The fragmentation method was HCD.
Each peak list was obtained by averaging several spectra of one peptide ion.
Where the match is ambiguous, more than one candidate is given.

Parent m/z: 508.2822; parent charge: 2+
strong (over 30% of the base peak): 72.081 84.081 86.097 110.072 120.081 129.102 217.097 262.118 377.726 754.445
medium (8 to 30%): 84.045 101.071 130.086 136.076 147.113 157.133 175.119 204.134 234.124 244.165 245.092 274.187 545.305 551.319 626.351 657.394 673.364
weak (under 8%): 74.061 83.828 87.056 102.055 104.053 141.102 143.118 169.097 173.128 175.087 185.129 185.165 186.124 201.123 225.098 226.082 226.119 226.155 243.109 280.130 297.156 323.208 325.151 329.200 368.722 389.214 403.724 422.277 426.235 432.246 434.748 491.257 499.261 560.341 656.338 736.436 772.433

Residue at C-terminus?
The residue is lysine (K).

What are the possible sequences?
FNPPKVEGK [high]

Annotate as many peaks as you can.
72.081,imm(V)
84.045,imm(E-H2O)
84.081,imm(K-NH3)
87.056,imm(N)
102.055,imm(E)
120.081,imm(F)
129.102,y1-H2O
130.086,y1-NH3
147.113,y1
186.124,y2-H2O
204.134,y2
226.155,int PK
234.124,a2
245.092,b2-NH3
262.118,b2
323.208,int PPK
329.200,y6^2+
368.722,y7-H2O^2+
377.726,y7^2+
422.277,int PPKV
432.246,y4
434.748,y8^2+
551.319,int PPKVE
560.341,y5
657.394,y6
736.436,y7-H2O
754.445,y7